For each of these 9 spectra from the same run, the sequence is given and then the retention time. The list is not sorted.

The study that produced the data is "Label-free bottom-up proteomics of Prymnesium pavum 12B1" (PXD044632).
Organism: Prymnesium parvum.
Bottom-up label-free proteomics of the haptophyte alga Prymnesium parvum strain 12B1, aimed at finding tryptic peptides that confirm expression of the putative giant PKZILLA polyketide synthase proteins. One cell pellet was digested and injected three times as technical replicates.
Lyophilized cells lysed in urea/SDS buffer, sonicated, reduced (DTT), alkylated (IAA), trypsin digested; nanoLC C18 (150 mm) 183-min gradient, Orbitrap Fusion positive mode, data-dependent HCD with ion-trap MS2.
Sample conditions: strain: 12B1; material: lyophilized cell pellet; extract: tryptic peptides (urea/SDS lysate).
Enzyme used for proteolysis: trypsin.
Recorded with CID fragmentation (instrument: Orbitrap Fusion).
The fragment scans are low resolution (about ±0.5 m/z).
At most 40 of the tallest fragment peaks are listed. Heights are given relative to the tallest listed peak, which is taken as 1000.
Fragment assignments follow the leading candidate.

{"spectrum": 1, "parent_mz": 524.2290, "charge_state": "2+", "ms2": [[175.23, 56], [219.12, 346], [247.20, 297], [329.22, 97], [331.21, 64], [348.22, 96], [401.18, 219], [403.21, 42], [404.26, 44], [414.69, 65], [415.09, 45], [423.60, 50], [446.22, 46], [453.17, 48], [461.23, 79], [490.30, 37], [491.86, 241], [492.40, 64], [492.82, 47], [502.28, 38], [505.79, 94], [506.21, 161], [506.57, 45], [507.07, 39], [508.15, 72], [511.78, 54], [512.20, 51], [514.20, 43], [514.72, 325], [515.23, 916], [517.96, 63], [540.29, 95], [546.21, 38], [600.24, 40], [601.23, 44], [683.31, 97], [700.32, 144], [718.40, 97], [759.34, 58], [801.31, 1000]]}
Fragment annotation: 175.23 = y1 | 453.17 = y3 | 540.29 = y4 | 700.32 = y5 | 801.31 = y6 | 401.18 = y6++ | 247.20 = b2 | 348.22 = b3 | 508.15 = b4 | 683.31 = y5-NH3 | 331.21 = b3-NH3 | 490.30 = b4-H2O | 219.12 = a2 | 515.23 = parent-H2O++
Best candidate: FVTC[Carbamidomethyl]SYDR
How sure: 0.99
Close rivals: none close
Retention time: 38.3 min

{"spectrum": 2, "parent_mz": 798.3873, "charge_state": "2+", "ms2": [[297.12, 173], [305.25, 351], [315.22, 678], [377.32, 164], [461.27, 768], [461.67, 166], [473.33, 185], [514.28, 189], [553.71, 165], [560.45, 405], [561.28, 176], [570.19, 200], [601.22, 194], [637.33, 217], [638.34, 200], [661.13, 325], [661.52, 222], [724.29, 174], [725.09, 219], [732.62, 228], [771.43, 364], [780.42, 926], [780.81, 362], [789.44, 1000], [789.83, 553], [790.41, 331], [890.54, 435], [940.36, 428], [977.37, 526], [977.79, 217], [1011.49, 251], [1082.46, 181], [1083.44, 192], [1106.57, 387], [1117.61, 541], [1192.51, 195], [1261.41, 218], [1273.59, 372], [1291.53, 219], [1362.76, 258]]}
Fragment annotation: 305.25 = y3 | 461.27 = y5 | 560.45 = y6 | 661.52 = y7 | 732.62 = y8 | 890.54 = y10 | 977.37 = y11 | 1106.57 = y12 | 553.71 = y12++ | 1192.51 = b13 | 1291.53 = b14 | 1362.76 = b15 | 601.22 = b6-H2O | 1117.61 = b12-H2O | 1273.59 = b14-H2O | 789.83 = parent-H2O++ | 561.28 = y6 iso1
Best candidate: STATEESTGATVGVASK
How sure: 0.99
Close rivals: none close
Retention time: 35.3 min

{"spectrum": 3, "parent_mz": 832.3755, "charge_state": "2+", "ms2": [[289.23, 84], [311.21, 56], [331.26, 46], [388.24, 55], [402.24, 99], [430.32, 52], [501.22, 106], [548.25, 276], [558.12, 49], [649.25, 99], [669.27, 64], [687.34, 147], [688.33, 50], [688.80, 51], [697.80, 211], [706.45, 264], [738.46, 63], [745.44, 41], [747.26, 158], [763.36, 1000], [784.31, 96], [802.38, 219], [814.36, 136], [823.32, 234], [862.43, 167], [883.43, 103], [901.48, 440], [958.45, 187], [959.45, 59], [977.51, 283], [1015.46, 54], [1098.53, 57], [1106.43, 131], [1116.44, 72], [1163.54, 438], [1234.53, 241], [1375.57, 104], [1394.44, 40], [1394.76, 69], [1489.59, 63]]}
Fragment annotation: 289.23 = y2 | 388.24 = y3 | 548.25 = y4 | 649.25 = y5 | 706.45 = y6 | 763.36 = y7 | 862.43 = y8 | 977.51 = y9 | 1106.43 = y10 | 1163.54 = y11 | 1234.53 = y12 | 1394.76 = y13 | 697.80 = y13++ | 747.26 = y14++ | 430.32 = b4 | 501.22 = b5 | 687.34 = b7 | 802.38 = b8 | 901.48 = b9 | 958.45 = b10 | 1015.46 = b11 | 1116.44 = b12 | 1375.57 = b14 | 1489.59 = b15 | 745.44 = y7-H2O | 688.80 = y13-H2O++ | 738.46 = y14-H2O++ | 669.27 = b7-H2O | 784.31 = b8-H2O | 883.43 = b9-H2O | 1098.53 = b12-H2O | 402.24 = a4 | 823.32 = parent-H2O++
Best candidate: VAVC[Carbamidomethyl]AGEDVGGTC[Carbamidomethyl]VNR
How sure: 0.99
Close rivals: none close
Retention time: 49.2 min

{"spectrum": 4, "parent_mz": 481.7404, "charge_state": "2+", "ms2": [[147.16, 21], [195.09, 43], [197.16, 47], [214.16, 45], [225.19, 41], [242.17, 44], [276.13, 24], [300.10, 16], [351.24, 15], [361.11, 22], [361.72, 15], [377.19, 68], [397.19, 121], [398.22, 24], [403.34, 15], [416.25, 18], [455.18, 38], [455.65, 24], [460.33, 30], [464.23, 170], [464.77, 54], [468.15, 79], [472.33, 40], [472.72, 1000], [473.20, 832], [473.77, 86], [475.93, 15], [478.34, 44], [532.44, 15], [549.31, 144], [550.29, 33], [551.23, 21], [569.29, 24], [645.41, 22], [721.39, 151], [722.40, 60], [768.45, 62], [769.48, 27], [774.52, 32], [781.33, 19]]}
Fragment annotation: 147.16 = y1 | 276.13 = y2 | 377.19 = y3 | 478.34 = y4 | 549.31 = y5 | 721.39 = y7 | 242.17 = b2 | 460.33 = y4-H2O | 225.19 = b2-NH3 | 397.19 = b4-NH3 | 468.15 = b5-NH3 | 569.29 = b6-NH3 | 214.16 = a2 | 472.72 = parent-H2O++ | 398.22 = b4-NH3 iso1 | 550.29 = y5 iso1 | 722.40 = y7 iso1
Best candidate: QIGDATTEK
How sure: 0.99
Close rivals: none close
Retention time: 13.8 min

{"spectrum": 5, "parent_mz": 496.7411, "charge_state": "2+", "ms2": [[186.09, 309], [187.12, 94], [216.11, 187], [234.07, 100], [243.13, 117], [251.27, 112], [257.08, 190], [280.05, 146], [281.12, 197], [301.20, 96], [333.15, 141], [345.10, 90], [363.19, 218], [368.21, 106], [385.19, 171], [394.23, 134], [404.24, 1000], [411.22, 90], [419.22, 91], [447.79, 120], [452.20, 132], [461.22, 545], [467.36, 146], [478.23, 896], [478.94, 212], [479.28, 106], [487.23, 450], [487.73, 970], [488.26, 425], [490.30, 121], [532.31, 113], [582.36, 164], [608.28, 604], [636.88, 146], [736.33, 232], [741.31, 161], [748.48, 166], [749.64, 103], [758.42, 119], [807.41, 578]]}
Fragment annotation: 333.15 = y3 | 404.24 = y4 | 461.22 = y5 | 608.28 = y6 | 736.33 = y7 | 807.41 = y8 | 186.09 = b2 | 257.08 = b3 | 385.19 = b4 | 532.31 = b5 | 368.21 = b4-NH3 | 487.73 = parent-H2O++
Best candidate: ANAQFGAGEK
How sure: 0.99
Close rivals: none close
Retention time: 19.1 min

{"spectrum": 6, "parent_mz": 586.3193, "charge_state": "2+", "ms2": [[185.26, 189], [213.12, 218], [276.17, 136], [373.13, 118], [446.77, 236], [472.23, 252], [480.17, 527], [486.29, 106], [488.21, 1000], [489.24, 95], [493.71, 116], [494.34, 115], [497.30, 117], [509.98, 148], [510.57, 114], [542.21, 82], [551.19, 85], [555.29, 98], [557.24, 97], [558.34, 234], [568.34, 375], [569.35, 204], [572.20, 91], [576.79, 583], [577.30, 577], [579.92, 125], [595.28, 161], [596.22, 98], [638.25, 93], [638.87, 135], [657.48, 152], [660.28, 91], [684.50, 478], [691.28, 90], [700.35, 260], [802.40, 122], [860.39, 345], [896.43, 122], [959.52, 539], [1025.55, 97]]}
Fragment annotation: 276.17 = y2 | 488.21 = y4 | 700.35 = y6 | 860.39 = y7 | 959.52 = y8 | 480.17 = y8++ | 213.12 = b2 | 472.23 = b4 | 684.50 = b6 | 896.43 = b8 | 1025.55 = b9 | 373.13 = y3-H2O | 185.26 = a2 | 577.30 = parent-H2O++ | 489.24 = y4 iso1
Best candidate: IVVC[Carbamidomethyl]IVPDEK
How sure: 0.99
Close rivals: none close
Retention time: 72.1 min

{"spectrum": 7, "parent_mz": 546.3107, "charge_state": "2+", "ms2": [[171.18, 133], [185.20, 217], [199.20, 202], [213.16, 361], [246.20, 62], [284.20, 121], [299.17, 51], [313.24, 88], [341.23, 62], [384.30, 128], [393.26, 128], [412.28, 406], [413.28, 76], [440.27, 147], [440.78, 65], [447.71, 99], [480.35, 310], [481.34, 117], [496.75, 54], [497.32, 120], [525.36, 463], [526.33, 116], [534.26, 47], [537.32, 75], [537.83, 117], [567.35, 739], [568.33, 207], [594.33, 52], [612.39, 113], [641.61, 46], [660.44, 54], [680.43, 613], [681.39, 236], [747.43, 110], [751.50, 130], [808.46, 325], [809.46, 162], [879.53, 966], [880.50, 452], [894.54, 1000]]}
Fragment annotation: 246.20 = y2 | 393.26 = y3 | 480.35 = y4 | 567.35 = y5 | 680.43 = y6 | 751.50 = y7 | 808.46 = y8 | 879.53 = y9 | 440.27 = y9++ | 496.75 = y10++ | 213.16 = b2 | 284.20 = b3 | 341.23 = b4 | 412.28 = b5 | 525.36 = b6 | 612.39 = b7 | 594.33 = b7-H2O | 185.20 = a2 | 313.24 = a4 | 384.30 = a5 | 537.32 = parent-H2O++ | 413.28 = b5 iso1 | 481.34 = y4 iso1 | 526.33 = b6 iso1 | 568.33 = y5 iso1 | 809.46 = y8 iso1 | 880.50 = y9 iso1
Best candidate: VLAGAISSFAR
How sure: 0.99
Close rivals: none close
Retention time: 75.7 min

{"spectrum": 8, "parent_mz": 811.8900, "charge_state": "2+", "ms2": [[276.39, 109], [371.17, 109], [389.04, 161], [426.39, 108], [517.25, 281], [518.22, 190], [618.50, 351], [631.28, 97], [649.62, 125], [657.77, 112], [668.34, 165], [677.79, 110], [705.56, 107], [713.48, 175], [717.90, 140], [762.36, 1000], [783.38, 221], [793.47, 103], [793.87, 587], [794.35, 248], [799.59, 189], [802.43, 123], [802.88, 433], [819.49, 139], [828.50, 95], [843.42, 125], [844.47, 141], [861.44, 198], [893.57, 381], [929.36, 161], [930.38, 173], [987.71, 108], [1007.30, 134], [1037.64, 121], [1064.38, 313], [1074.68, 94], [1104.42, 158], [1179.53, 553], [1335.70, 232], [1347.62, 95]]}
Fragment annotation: 276.39 = y2 | 389.04 = y3 | 517.25 = y4 | 618.50 = y5 | 705.56 = y6 | 762.36 = y7 | 893.57 = y8 | 1007.30 = y9 | 1064.38 = y10 | 1179.53 = y11 | 1335.70 = y13 | 668.34 = y13++ | 717.90 = y14++ | 861.44 = b9 | 1347.62 = b14 | 371.17 = y3-H2O | 426.39 = b5-H2O | 843.42 = b9-H2O | 844.47 = b9-NH3 | 802.88 = parent-H2O++
Best candidate: STVGVDGNMGSTQITR
How sure: 0.99
Close rivals: none close
Retention time: 55.9 min

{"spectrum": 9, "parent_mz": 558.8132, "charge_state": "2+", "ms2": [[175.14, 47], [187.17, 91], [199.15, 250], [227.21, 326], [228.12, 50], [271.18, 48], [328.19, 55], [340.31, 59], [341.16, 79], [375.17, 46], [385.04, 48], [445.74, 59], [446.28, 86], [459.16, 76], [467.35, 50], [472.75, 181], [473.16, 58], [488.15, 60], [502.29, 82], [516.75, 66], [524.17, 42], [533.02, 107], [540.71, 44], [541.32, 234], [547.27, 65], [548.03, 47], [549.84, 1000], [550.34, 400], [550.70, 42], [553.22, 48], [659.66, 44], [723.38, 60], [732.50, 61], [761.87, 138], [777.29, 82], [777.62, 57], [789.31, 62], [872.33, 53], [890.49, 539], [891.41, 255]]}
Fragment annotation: 175.14 = y1 | 375.17 = y3 | 488.15 = y4 | 732.50 = y6 | 789.31 = y7 | 890.49 = y8 | 445.74 = y8++ | 502.29 = y9++ | 227.21 = b2 | 328.19 = b3 | 271.18 = y2-NH3 | 872.33 = y8-H2O | 199.15 = a2 | 549.84 = parent-H2O++ | 891.41 = y8 iso1
Best candidate: LLTGDELSIR
How sure: 0.99
Close rivals: none close
Retention time: 75.7 min